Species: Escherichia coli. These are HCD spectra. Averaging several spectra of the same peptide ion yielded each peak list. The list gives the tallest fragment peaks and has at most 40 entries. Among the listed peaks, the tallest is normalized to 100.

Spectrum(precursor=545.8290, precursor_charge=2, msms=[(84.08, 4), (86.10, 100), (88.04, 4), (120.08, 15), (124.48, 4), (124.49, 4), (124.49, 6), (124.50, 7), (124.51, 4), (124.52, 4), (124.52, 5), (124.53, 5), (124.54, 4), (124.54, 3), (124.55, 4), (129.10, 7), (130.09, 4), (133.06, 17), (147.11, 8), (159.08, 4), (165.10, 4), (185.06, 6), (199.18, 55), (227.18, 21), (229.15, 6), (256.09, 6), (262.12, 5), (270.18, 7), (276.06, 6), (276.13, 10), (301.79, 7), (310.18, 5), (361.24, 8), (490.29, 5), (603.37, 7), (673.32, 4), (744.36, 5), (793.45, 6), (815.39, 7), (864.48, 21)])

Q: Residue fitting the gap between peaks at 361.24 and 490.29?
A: They sit 129.05 apart, and that matches glutamate (E) (residue mass 129.04).

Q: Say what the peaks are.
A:
147.11  y1
361.24  y3
490.29  y4
603.37  y5
793.45  y6
864.48  y7
227.18  b2
129.10  y1-H2O
130.09  y1-NH3
199.18  a2
262.12  int(AW[Trp->Kynurenin])
84.08  immonium K-NH3
86.10  immonium L/I

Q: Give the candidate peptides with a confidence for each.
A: LLAW[Trp->Kynurenin]LETLK
P(correct): 0.99